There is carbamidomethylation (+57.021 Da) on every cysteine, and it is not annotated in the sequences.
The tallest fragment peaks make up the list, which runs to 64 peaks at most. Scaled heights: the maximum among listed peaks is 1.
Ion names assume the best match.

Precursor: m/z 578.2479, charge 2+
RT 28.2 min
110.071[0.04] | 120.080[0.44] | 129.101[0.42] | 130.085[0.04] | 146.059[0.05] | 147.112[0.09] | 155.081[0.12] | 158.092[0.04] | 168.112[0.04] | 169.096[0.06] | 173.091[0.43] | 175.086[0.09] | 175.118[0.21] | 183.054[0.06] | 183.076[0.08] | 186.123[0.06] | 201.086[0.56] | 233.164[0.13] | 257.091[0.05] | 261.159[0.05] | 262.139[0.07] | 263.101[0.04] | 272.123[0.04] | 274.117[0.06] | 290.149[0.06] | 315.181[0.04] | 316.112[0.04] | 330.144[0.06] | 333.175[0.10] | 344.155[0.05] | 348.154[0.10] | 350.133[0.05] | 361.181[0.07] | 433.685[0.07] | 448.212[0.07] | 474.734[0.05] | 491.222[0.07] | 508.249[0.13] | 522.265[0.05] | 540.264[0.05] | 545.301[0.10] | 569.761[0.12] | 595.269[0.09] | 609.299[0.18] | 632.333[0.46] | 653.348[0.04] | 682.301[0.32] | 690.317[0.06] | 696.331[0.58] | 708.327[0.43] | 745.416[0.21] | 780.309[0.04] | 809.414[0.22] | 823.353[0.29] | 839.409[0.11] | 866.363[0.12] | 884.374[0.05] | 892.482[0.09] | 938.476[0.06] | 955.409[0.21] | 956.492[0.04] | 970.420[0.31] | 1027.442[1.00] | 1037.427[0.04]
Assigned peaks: 147.112 -> y1, 262.139 -> y2, 333.175 -> y3, 595.269 -> y5, 682.301 -> y6, 884.374 -> y7, 955.409 -> y8, 201.086 -> b2, 272.123 -> b3, 129.101 -> y1-H2O, 130.085 -> y1-NH3, 866.363 -> y7-H2O, 433.685 -> y7-H2O²⁺, 183.076 -> b2-H2O, 173.091 -> a2, 350.133 -> SFD internal, 120.080 -> immonium F
Peptide candidates:
- AEAW[Oxidation]SFDADK [strong, 90%]
Modified residues: oxidation on W4; Calculated monoisotopic mass: 1154.4880 Da; Intensity explained: 34%; Residues whose order the peaks leave open: A1-E2, F6-D7

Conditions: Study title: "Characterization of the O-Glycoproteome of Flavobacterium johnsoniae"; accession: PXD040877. Material from Flavobacterium johnsoniae UW101 was analysed. Experimental condition: strain: UW101; material: soluble fraction; extract: SDS-PAGE gel bands, trypsin digest. Cleaved with trypsin. Which instrument? Orbitrap Fusion Lumos.